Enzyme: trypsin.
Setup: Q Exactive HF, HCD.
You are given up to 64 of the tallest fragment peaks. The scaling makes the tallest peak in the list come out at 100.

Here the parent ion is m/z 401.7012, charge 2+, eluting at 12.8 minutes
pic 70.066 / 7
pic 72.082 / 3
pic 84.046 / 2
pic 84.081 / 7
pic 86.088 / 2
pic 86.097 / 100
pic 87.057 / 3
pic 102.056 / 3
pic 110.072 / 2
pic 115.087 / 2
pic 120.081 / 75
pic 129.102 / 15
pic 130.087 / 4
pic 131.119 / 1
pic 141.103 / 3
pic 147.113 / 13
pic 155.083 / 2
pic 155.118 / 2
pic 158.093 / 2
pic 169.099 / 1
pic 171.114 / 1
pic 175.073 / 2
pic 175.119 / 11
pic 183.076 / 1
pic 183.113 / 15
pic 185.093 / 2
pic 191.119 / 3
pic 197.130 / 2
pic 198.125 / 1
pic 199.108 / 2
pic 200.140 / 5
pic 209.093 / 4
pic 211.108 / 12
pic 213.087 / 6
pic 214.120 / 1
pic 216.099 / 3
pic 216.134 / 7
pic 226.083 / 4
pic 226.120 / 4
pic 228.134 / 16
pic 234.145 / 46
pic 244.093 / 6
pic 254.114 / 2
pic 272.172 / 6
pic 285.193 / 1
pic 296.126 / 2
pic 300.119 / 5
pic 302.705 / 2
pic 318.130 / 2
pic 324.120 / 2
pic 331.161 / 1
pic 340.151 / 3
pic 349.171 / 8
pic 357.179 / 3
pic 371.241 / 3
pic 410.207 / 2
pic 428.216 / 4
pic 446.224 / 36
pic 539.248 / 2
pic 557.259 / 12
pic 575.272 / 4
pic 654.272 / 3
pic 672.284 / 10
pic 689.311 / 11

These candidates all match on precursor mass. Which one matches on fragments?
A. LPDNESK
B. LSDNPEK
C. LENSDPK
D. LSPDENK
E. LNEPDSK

(E)
Count of matched b and y ions: 3 for A, 2 for B, 4 for C, 2 for D and 8 for E.

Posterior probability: 0.99
Fragment annotation: 147.113: y1; 234.145: y2; 349.171: y3; 446.224: y4; 575.272: y5; 689.311: y6; 228.134: b2; 357.179: b3; 129.102: y1-H2O; 130.087: y1-NH3; 216.134: y2-H2O; 331.161: y3-H2O; 428.216: y4-H2O; 557.259: y5-H2O; 672.284: y6-NH3; 211.108: b2-NH3; 340.151: b3-NH3; 200.140: a2; 185.093: internal PD-CO; 213.087: internal PD; 216.099: internal NE-CO; 226.083: internal NE-H2O; 244.093: internal NE; 300.119: internal PDS; 70.066: immonium P; 84.046: immonium E-H2O; 84.081: immonium K-NH3; 86.097: immonium L/I; 87.057: immonium N; 102.056: immonium E